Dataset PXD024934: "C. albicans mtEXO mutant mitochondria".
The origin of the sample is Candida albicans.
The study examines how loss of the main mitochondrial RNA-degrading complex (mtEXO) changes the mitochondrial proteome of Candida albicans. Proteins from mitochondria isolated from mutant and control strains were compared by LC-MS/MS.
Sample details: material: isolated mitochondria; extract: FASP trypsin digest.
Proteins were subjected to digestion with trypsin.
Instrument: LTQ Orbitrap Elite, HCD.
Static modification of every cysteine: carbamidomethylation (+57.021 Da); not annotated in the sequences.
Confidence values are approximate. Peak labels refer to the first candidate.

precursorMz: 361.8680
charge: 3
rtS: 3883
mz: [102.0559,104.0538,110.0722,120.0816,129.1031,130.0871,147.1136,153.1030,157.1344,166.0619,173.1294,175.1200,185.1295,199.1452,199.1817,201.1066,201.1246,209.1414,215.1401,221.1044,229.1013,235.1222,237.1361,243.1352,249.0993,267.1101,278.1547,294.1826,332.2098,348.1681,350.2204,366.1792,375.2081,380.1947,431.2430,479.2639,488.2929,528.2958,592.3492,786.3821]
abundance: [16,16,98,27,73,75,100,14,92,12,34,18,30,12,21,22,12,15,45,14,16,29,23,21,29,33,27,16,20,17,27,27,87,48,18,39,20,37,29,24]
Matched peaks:
  147.1136 y1 +K
  294.1826 y2 +F
  431.2430 y3 +H
  528.2958 y4 +P
  786.3821 y6 +EE
  185.1295 b2 +LA
  129.1031 y1-18
  130.0871 y1-17
  157.1344 a2
  102.0559 Imm-E
  110.0722 Imm-H
  120.0816 Imm-F
Best match: LALEEPHFK
Probability correct: 0.99
Alternative assignments: none close
Formula: C51H78N12O14 | Theoretical neutral mass: 1082.5760 Da | Precursor error: +5.6 ppm | Matched intensity: 45% | Cleavages seen: 6 of 8 | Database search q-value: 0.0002 | Taxon: Candida albicans | Precursor neutral mass: 1082.582 Da | Residues whose order the peaks leave open: L1-A2